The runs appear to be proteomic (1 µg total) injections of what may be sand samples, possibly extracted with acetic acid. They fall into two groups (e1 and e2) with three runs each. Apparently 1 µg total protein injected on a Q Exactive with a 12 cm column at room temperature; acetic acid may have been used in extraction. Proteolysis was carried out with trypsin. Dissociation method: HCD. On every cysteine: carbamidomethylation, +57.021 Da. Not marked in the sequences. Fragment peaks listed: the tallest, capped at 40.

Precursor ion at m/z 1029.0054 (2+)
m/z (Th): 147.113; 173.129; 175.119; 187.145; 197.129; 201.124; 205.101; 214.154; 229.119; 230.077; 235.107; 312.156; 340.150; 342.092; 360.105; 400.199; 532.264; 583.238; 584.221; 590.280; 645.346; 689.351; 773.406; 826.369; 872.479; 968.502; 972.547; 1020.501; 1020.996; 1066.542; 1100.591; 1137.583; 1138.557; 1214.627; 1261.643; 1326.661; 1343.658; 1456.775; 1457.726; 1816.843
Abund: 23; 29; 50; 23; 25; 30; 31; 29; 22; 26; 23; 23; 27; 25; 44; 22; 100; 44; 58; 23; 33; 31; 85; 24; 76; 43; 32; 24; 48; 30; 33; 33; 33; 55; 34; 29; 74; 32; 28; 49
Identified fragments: 175.119 (y1), 532.264 (y4), 645.346 (y5), 773.406 (y6), 872.479 (y7), 1100.591 (y9), 1214.627 (y10), 1343.658 (y11), 1456.775 (y12), 1326.661 (y11-17), 340.150 (b3-17), 583.238 (b5-18), 584.221 (b5-17), 214.154 (a2), 1020.501 (p-17(2+)), 201.124 (LD-28 internal), 229.119 (LD internal), 342.092 (DED-18 internal), 360.105 (DED internal), 1020.996 (p-17(2+) M+1)
Ranking:
  QLDEDIENEVVQIGWNR, 99%
Modified residues: none; Share of listed intensity explained: 61%; Backbone bonds with an ion: 9 of 16; Order not shown by the fragments: Q1-D5, E9-V10, G14-N16